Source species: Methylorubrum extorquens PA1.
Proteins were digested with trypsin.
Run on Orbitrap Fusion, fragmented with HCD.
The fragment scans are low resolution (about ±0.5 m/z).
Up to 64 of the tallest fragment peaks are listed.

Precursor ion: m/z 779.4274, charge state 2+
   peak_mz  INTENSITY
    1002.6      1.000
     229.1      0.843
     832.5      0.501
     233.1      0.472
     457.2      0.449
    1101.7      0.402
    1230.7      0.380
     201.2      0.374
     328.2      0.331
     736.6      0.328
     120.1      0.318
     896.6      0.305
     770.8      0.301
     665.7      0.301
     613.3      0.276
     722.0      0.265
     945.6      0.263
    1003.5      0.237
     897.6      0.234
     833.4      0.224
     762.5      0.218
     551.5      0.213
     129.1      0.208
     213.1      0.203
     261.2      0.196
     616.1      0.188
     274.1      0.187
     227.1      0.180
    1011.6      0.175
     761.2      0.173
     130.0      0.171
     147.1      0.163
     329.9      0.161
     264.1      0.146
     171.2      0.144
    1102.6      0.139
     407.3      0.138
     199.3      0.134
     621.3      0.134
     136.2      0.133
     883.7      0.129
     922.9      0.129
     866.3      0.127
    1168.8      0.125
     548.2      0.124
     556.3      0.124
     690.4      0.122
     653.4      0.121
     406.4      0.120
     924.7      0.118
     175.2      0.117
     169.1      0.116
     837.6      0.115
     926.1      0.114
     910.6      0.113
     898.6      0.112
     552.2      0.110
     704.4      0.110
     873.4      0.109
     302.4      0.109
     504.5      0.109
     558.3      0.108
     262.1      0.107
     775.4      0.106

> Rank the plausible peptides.
DLVEVGIGLTREEK [0.99]

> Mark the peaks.
129.1  y1-18
147.1  y1
201.2  a2
229.1  b2
328.2  b3
457.2  b4
551.5  y10^2
556.3  b5
613.3  b6
616.1  y11^2
665.7  y12^2
722.0  y13^2
770.8  precursor-18^2
775.4  y6
832.5  y7
833.4  y7+i
896.6  b9
945.6  y8
1002.6  y9
1003.5  y9+i
1101.7  y10
1102.6  y10+i
1230.7  y11

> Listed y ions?
y1, y6, y7, y8, y9, y10, y11, y12 and y13.